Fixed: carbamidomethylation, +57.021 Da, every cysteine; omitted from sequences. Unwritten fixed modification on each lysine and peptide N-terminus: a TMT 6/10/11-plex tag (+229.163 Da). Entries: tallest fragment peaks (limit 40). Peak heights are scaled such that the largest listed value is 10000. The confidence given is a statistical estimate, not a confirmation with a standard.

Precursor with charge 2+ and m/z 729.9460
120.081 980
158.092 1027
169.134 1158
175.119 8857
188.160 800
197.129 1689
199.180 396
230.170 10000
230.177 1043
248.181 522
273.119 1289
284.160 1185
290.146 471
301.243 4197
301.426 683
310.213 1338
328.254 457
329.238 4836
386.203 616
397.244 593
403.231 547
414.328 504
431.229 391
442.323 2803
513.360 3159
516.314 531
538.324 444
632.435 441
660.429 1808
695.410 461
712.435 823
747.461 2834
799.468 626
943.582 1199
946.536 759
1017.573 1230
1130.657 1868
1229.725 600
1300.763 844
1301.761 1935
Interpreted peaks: 120.081: immonium F, 158.092: y1-NH3, 169.134: PV-CO internal, 175.119: y1, 197.129: PV internal, 230.170: tag ion, 273.119: y2-NH3, 284.160: SPV internal, 290.146: y2, 301.243: a1, 310.213: PVI internal, 329.238: b1, 386.203: y3-NH3, 397.244: SPVI internal, 403.231: y3, 414.328: a2, 431.229: FSPV internal, 442.323: b2, 513.360: b3, 516.314: y4, 538.324: PVIID internal, 632.435: a4, 660.429: b4, 695.410: y6-NH3, 712.435: y6, 747.461: b5, 799.468: y7, 943.582: b7, 946.536: y8, 1017.573: y9, 1130.657: y10
Potential peptides:
1. VLAFSPVIIDR - 99%
PTMs: only the fixed ones
Formula: C66[13C]4H116N15[15N]O17
Monoisotopic mass: 1457.8809 Da
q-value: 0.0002
Species: Mus musculus

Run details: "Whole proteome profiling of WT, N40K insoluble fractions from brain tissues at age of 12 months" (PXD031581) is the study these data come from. Sample source (organism): Mus musculus. The sample: run type: fraction series; material: hippocampus; time: 12 months of age; extract: RIPA-insoluble fraction (8 M urea, 2% SDS); tmt mix: wild type and N40K transgenic; fraction: 35. The protein sample was treated with trypsin for digestion. How were the spectra acquired? On Q Exactive HF, using HCD.